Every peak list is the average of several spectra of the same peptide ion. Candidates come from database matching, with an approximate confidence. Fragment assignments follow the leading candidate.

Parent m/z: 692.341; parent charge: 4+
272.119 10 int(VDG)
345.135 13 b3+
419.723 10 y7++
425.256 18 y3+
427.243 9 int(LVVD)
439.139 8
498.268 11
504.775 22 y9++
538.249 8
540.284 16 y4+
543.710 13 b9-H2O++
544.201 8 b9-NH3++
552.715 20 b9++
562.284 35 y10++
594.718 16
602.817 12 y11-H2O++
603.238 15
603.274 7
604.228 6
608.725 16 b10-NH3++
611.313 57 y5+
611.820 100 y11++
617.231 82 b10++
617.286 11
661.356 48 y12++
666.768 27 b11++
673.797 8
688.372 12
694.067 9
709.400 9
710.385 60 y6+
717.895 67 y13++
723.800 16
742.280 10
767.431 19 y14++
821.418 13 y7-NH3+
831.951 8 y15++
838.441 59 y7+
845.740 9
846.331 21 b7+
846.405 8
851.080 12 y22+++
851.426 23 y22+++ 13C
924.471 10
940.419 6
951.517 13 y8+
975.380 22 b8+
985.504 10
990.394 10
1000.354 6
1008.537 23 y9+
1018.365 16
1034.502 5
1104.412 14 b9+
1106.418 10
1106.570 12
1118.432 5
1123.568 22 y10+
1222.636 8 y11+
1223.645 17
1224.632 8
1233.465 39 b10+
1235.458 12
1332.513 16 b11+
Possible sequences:
#1 SQEEKDEEEEVLVVDGIQVADHLR (0.99)
Molecular formula: C116H188N32O46
Monoisotopic mass: 2765.3355 Da
Share of listed intensity explained: 77%

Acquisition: Sample: Zea mays. The method of fragmentation was CID.